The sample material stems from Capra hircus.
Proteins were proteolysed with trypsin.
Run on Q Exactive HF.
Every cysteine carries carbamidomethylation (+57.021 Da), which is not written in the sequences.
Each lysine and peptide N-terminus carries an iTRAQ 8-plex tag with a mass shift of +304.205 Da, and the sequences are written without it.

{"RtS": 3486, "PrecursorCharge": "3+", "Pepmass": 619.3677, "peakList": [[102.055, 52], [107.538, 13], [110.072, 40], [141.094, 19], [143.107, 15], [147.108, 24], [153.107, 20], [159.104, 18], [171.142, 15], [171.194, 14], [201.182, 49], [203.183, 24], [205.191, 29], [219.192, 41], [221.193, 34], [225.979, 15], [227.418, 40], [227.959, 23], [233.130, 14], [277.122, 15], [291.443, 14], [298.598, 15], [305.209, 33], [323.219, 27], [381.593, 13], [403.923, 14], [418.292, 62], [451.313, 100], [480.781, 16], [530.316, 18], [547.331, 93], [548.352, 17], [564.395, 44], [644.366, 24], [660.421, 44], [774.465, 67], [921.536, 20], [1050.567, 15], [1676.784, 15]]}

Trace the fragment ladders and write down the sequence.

The precursor is at m/z 619.3677, its charge is 3+, and its neutral mass is 1855.081 Da.

Reading the b ions from the N-terminus, with a proton (1.007) as the start:
b1 418.292: +417.285 = L/I with the terminal +304.21
b2 547.331: +129.039 = E
b3 660.421: +113.090 = L/I
b4 774.465: +114.044 = N
b5 921.536: +147.071 = F
b6 1050.567: +129.031 = E
From the final b ion to the full peptide (MH+, water subtracted): 787.51 = residues left unassigned

Putting the steps together: LELNFE{787.51}. This is not a full sequence. Mass does not tell L from I, so L stands for either.

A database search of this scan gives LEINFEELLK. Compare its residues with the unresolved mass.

787.51 Da is ELLK[iTRAQ8plex], whose residues add up to 787.511.
Peptide mass: 1855.092 Da (calculated).

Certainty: 99%
Peak labels: 451.313: y_1 | 564.395: y_2 | 418.292: b_1 | 547.331: b_2 | 660.421: b_3 | 774.465: b_4 | 921.536: b_5 | 1050.567: b_6 | 102.055: immonium E | 305.209: intact tag